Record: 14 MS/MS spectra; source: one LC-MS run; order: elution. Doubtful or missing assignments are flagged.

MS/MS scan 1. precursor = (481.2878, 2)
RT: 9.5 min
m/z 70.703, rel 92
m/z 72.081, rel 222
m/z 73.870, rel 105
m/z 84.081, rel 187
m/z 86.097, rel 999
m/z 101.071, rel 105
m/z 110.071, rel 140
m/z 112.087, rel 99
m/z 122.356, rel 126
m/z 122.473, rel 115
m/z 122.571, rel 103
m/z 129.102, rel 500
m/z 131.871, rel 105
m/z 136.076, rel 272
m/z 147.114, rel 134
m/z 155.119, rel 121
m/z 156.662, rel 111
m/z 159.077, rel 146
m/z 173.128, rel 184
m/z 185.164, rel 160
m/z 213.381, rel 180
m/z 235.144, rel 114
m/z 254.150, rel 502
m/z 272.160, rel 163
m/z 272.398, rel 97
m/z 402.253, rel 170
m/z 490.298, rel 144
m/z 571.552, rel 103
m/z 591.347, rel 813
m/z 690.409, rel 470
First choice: ASLVTSQKK
Chance of being right: 0.95
PTMs: none; Mass error: +0.7 ppm; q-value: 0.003
Explained peaks: 72.081 imm. V, 84.081 imm. K-NH3, 86.097 imm. L/I, 101.071 imm. Q, 129.102 y1-H2O, 147.114 y1, 159.077 b2, 254.150 b3-H2O, 272.160 b3, 402.253 y7(2+), 490.298 y4, 591.347 y5, 690.409 y6

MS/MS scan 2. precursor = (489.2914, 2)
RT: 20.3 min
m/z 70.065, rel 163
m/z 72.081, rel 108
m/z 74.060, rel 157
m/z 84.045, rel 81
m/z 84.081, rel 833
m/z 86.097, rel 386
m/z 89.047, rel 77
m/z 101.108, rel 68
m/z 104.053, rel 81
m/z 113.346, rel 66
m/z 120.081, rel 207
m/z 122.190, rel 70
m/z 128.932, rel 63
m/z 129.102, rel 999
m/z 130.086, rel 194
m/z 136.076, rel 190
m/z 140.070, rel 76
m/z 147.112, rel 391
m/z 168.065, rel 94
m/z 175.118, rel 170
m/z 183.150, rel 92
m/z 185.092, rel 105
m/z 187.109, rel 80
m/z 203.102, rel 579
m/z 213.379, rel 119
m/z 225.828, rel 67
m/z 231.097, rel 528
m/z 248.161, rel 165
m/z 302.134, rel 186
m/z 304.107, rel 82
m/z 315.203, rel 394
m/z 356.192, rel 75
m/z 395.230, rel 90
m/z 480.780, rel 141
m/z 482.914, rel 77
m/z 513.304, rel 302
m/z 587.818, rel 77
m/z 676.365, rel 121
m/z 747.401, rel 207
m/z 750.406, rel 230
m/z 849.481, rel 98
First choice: KVNQLFTK
Chance of being right: 0.80
Close rivals: KVNQIFTK (0.10)
These differ only by I and L, which have the same mass.
Explained peaks, assuming the first: 72.081 imm. V, 74.060 imm. T, 84.045 imm. Q-NH3, 84.081 imm. K-NH3, 86.097 imm. L/I, 101.108 a1, 120.081 imm. F, 129.102 y1-H2O, 130.086 y1-NH3, 147.112 y1, 248.161 y2, 356.192 int. NQL, 395.230 y3, 480.780 p-NH3(2+), 750.406 y6, 849.481 y7

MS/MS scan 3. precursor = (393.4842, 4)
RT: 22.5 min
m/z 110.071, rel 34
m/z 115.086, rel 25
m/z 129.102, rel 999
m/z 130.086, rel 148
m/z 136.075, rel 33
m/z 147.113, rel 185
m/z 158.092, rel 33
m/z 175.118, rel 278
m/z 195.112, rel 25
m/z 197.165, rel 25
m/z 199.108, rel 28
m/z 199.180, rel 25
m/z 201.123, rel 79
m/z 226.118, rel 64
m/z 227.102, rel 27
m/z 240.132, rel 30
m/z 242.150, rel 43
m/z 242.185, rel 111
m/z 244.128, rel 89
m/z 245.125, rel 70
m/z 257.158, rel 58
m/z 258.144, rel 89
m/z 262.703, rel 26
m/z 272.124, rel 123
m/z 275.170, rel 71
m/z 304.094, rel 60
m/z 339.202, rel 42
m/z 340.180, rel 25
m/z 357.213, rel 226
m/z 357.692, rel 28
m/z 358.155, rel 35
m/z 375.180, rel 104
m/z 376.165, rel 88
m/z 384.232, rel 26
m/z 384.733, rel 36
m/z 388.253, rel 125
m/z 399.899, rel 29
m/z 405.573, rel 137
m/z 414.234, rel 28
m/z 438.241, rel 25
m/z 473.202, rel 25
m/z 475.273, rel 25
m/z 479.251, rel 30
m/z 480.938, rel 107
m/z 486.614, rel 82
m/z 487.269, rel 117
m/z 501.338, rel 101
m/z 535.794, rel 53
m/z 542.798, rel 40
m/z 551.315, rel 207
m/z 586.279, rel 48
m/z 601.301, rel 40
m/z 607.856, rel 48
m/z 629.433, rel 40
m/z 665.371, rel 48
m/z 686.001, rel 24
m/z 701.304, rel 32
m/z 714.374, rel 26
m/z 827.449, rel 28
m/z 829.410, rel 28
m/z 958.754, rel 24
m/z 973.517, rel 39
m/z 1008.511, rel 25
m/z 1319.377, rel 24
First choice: no peptide assigned

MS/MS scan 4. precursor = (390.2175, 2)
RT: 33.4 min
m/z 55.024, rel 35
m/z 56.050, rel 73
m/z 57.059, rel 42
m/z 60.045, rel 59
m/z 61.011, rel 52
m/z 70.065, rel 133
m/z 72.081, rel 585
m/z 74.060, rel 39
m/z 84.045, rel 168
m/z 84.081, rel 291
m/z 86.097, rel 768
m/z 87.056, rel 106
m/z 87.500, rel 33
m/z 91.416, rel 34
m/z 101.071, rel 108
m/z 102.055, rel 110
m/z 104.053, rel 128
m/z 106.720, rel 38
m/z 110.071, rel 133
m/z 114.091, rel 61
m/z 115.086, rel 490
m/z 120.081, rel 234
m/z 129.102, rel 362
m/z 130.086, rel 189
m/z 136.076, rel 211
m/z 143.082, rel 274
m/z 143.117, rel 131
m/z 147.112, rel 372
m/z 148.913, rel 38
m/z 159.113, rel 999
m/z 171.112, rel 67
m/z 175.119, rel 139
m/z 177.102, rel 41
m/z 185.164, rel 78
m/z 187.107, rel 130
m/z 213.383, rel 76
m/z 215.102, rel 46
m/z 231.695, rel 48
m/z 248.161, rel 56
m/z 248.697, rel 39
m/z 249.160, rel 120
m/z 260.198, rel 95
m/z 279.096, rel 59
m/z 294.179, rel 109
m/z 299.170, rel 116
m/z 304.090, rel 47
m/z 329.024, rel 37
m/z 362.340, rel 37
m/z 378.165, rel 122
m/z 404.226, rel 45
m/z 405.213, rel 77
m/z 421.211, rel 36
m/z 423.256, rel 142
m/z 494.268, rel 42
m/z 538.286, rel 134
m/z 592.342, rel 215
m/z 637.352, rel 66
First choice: AAVDYLK
Chance of being right: 0.90
PTMs: none; Mass error: -2.6 ppm; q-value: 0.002
Explained peaks: 72.081 imm. V, 84.081 imm. K-NH3, 86.097 imm. L/I, 115.086 a2, 129.102 y1-H2O, 130.086 y1-NH3, 136.076 imm. Y, 143.082 b2, 147.112 y1, 260.198 y2, 378.165 int. VDY, 423.256 y3, 538.286 y4, 637.352 y5

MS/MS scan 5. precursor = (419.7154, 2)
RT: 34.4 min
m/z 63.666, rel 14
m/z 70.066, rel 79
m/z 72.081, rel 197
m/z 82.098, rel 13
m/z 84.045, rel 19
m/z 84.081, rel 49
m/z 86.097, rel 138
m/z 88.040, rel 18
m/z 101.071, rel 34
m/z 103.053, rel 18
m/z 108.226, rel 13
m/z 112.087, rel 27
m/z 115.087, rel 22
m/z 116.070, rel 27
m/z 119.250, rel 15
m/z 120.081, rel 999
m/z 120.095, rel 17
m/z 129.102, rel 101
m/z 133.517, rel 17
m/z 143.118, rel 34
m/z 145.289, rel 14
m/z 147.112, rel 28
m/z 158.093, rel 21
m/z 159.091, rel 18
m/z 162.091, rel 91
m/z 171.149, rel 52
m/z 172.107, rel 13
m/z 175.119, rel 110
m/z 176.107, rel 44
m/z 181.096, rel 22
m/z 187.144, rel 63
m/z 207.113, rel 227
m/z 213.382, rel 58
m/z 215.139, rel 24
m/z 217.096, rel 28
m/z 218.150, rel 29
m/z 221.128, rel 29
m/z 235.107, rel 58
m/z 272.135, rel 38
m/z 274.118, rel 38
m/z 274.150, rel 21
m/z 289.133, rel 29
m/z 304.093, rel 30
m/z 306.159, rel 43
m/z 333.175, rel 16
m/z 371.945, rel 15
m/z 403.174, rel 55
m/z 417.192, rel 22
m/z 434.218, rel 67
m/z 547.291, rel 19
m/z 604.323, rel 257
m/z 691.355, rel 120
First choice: FSGLQMR
Chance of being right: 0.95
PTMs: none; Mass error: -0.5 ppm; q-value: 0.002
Explained peaks: 84.045 imm. Q-NH3, 86.097 imm. L/I, 101.071 imm. Q, 112.087 imm. R-NH3, 120.081 imm. F, 158.093 y1-NH3, 175.119 y1, 207.113 a2, 217.096 b2-H2O, 235.107 b2, 274.118 b3-H2O, 289.133 y2-NH3, 306.159 y2, 417.192 y3-NH3, 434.218 y3, 604.323 y5, 691.355 y6

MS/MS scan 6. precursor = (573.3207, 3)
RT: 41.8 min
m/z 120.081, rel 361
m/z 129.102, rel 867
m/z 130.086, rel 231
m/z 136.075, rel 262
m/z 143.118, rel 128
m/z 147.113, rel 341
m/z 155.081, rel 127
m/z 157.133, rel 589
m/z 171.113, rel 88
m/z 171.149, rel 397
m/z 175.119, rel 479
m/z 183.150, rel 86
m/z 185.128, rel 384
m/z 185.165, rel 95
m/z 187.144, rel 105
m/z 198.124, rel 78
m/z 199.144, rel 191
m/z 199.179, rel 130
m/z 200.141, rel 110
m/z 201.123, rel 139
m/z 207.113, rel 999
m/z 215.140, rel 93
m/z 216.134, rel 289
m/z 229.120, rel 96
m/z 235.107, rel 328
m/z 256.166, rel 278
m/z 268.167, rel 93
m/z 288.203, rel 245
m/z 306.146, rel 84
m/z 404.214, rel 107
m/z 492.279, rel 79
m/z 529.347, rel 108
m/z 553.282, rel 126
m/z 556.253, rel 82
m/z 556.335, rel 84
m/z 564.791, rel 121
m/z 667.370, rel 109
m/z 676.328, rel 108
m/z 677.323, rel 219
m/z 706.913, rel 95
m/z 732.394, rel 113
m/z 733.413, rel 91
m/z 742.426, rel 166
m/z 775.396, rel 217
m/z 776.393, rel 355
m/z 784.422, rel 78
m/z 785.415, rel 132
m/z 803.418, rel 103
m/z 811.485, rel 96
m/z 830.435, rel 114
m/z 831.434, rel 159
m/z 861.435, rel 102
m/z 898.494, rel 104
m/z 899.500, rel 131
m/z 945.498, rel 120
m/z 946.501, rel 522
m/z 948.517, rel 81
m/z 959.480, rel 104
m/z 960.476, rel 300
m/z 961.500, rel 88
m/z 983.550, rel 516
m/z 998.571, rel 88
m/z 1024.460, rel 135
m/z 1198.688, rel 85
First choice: no reliable match

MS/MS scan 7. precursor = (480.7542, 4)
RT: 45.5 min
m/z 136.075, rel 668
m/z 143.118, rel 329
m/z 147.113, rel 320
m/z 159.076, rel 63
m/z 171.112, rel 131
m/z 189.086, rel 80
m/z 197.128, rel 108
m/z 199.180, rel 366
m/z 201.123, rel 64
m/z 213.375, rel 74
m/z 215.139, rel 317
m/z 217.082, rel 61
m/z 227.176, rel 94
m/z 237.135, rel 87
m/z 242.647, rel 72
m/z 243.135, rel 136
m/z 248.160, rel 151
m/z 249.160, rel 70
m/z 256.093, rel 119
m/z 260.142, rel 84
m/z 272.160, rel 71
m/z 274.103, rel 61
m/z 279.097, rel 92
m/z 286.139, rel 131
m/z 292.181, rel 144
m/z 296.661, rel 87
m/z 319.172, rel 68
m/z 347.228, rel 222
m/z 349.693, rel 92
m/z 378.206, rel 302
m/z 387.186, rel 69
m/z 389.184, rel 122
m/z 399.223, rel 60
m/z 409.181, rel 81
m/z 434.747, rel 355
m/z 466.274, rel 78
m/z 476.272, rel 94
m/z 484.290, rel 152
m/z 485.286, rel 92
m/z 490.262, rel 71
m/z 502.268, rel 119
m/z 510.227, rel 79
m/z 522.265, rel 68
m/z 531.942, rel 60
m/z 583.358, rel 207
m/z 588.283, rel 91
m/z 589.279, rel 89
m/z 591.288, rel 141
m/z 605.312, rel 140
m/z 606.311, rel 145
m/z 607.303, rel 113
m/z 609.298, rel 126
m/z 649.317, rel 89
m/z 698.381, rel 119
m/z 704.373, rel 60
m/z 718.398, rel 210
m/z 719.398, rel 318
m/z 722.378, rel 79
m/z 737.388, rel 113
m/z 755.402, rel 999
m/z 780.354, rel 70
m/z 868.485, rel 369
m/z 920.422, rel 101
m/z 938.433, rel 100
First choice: unknown
Some peaks fit a peptide that may have been co-isolated: MKEIYDTGIIGDVHTVK (4+), giving 147.113 y1, 260.142 b2, 347.228 y3, 389.184 b3, 484.290 y4, 502.268 b4, 583.358 y5, 698.381 y6, 755.402 y7, 780.354 b6, 868.485 y8, 938.433 b8

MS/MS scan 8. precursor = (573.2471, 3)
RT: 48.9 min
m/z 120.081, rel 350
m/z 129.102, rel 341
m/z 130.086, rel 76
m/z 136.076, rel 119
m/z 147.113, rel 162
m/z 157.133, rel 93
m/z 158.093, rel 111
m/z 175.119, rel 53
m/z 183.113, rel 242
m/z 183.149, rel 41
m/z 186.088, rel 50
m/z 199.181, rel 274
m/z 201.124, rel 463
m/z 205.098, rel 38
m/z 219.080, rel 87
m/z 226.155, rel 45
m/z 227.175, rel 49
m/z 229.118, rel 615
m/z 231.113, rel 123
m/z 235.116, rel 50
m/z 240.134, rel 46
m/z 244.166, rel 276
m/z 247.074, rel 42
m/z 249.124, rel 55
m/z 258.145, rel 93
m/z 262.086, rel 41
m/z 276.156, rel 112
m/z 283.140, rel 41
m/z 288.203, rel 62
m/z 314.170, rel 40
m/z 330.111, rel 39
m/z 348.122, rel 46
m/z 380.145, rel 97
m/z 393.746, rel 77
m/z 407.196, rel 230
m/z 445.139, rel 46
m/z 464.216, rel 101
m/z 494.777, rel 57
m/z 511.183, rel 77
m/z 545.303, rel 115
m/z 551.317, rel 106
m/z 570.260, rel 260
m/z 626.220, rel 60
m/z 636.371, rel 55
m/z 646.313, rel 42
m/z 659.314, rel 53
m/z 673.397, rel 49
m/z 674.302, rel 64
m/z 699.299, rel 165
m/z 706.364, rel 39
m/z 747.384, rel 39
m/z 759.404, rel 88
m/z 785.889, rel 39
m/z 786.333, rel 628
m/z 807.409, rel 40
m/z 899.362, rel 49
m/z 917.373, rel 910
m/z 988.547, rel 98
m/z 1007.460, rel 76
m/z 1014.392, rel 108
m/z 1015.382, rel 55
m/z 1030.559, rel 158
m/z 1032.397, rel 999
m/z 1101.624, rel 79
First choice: EFSDMTGGSFDYHPK
Chance of being right: 0.60
Explained peaks: 120.081 imm. F, 129.102 y1-H2O, 130.086 y1-NH3, 136.076 imm. Y, 147.113 y1, 226.155 y2-H2O, 244.166 y2, 249.124 a2, 659.314 y5, 786.333 y14-NH3(2+), 1007.460 y9

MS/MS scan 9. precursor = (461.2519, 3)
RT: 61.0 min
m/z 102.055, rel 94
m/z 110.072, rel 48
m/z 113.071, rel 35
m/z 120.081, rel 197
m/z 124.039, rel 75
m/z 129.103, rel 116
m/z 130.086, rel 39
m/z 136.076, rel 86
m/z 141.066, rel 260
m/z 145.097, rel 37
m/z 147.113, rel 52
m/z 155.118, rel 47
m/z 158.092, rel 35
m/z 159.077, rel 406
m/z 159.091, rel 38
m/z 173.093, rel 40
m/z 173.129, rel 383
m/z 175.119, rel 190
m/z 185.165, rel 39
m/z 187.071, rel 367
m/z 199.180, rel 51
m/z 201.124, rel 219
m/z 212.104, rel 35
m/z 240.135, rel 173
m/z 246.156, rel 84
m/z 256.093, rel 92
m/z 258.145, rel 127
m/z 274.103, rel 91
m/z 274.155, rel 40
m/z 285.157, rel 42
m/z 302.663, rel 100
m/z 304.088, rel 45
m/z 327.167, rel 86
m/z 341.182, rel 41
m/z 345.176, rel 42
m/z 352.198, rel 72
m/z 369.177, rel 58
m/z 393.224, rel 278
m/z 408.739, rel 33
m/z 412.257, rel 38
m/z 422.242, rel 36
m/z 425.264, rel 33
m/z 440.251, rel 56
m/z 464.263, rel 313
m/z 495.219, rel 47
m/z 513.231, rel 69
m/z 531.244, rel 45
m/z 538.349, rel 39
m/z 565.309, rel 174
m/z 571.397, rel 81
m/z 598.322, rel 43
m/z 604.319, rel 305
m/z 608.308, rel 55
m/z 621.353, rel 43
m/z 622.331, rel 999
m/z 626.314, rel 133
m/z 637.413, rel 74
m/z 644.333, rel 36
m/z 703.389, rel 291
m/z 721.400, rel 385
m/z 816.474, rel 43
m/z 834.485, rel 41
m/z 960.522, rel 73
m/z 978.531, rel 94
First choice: not identified

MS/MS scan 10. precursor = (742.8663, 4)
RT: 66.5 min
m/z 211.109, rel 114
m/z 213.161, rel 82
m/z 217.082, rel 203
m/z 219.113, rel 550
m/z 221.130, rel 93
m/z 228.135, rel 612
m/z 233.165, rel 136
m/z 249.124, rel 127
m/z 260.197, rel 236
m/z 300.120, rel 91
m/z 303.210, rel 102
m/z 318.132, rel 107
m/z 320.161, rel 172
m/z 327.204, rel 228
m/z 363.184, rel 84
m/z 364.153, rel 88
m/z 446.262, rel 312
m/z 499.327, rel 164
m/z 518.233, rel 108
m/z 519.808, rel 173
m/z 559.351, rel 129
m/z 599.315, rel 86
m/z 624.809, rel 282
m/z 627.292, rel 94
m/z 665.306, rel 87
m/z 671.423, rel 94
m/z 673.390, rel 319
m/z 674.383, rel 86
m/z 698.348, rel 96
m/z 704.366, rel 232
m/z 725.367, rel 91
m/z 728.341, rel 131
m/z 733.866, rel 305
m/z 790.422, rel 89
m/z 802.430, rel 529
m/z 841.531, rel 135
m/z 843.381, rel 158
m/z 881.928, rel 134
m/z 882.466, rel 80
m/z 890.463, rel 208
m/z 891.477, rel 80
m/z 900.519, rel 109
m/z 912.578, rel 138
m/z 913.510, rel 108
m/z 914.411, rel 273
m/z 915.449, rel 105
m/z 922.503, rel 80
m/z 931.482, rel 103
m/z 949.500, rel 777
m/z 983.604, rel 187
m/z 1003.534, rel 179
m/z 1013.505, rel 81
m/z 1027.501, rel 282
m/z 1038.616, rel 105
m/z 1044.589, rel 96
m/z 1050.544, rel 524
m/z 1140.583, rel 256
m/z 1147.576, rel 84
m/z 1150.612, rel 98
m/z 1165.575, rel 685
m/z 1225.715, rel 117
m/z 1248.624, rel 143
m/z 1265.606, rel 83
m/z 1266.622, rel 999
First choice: VQVIFSDDGGEHFSNPVLIADEHVMGR
Chance of being right: 0.90
PTMs: none; Mass error: +5.9 ppm; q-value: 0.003
Explained peaks: 211.109 b2-NH3, 228.135 b2, 327.204 b3, 363.184 y3, 599.315 y5, 674.383 b6, 728.341 y6, 843.381 y7, 914.411 y8, 1027.501 y9, 1140.583 y10

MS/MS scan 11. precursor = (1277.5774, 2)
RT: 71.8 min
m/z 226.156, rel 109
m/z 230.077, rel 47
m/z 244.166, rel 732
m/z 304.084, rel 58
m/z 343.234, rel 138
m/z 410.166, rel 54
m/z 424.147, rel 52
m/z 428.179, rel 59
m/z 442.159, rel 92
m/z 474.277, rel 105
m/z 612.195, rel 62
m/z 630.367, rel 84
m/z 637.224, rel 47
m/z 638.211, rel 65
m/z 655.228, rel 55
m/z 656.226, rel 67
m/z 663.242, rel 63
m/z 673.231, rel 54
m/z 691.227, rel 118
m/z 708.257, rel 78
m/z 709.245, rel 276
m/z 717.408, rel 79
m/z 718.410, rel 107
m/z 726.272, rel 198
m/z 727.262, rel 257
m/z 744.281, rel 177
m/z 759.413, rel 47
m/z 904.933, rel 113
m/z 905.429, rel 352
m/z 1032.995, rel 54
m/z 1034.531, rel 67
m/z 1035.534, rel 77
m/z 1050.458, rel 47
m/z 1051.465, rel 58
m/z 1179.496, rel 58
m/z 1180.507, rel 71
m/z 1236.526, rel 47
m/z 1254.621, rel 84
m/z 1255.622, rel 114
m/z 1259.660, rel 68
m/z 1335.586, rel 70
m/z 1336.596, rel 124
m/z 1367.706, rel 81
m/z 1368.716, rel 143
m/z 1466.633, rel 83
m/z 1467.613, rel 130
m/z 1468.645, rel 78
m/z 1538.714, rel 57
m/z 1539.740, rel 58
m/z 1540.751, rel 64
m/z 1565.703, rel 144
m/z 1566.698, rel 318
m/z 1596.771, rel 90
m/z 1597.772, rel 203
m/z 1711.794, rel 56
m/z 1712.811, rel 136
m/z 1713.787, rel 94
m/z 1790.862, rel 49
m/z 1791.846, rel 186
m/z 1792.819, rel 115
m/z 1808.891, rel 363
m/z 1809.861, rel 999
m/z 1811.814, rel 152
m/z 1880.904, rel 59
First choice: unidentified

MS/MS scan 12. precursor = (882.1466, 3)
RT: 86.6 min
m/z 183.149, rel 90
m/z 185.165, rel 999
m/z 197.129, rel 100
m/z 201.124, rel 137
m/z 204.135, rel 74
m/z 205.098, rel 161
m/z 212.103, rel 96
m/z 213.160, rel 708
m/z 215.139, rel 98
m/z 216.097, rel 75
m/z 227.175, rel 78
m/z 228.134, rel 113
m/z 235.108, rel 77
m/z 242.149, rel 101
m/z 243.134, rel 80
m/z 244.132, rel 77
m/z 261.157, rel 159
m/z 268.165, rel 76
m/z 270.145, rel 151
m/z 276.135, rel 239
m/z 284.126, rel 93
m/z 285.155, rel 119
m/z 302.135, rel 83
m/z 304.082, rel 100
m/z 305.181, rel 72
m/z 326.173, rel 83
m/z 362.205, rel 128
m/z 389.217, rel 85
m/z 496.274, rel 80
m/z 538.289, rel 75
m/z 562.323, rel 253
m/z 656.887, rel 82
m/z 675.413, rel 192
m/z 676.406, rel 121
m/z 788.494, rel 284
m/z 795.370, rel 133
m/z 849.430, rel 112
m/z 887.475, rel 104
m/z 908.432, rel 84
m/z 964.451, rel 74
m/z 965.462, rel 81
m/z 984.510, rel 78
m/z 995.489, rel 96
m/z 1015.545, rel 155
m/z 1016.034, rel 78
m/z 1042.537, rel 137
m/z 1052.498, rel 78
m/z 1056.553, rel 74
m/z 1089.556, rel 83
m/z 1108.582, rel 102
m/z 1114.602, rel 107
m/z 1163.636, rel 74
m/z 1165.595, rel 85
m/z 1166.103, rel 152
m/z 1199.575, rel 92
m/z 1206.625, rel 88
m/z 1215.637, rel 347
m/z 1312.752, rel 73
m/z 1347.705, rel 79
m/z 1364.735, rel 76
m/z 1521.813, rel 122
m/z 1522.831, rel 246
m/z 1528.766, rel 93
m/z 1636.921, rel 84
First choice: unidentified

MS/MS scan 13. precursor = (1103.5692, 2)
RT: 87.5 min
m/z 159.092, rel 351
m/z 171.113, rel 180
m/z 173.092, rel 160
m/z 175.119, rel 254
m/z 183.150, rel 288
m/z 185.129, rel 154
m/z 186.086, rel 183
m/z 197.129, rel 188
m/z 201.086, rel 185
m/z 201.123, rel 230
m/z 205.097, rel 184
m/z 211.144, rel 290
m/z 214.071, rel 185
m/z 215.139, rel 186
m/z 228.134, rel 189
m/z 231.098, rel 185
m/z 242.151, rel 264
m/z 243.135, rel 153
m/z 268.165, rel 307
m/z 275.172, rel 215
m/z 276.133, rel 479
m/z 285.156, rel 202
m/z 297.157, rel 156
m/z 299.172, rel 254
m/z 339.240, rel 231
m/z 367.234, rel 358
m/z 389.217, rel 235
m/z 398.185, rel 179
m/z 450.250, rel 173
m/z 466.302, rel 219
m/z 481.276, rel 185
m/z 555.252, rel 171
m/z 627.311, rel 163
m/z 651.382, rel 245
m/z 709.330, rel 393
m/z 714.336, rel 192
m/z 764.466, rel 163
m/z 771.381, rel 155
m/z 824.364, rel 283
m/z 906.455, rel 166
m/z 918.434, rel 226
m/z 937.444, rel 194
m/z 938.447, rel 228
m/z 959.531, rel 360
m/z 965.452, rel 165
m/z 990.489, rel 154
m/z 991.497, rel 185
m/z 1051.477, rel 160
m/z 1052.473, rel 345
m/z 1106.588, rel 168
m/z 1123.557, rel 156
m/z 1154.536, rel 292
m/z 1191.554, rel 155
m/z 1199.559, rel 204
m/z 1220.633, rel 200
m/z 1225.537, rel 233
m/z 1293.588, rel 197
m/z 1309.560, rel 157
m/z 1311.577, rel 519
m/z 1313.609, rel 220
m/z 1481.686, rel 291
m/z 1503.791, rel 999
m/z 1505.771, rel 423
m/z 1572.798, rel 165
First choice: none found

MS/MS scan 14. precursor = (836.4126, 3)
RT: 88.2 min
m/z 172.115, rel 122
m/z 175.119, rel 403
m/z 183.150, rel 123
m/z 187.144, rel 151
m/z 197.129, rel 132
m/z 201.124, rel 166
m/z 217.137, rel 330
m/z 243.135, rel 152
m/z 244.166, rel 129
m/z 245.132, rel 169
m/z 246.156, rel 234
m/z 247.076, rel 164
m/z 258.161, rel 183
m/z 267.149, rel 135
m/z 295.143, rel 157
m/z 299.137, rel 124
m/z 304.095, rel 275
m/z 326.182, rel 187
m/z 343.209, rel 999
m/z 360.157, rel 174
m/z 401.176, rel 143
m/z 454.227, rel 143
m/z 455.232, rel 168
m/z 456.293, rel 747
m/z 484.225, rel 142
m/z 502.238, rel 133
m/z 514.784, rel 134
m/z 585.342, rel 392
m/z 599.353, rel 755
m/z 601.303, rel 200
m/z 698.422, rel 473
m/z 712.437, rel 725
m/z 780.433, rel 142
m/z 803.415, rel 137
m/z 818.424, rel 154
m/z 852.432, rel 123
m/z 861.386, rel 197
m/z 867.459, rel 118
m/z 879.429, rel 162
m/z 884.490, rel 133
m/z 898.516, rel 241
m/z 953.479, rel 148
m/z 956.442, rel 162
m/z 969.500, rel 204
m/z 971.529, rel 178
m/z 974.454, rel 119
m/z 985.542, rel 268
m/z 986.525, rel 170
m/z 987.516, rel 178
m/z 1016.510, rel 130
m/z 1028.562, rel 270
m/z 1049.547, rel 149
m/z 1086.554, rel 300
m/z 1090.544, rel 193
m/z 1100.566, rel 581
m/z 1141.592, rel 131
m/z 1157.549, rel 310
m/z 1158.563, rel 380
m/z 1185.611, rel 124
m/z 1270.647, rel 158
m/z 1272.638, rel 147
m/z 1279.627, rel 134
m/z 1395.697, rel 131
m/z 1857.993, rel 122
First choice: unknown

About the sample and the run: The sample comes from Maribacter sp. MAR_2009_72. Sample conditions: strain: MAR_2009_72 (DSM 29384); material: cells; medium: HaHa_100V with 0.3 g/L casamino acids; treatment: galactose; dose: 2 g/L; time: harvest at OD600 0.25. Protein digestion was performed with trypsin. MS2 spectra: HCD, acquired on Q Exactive HF.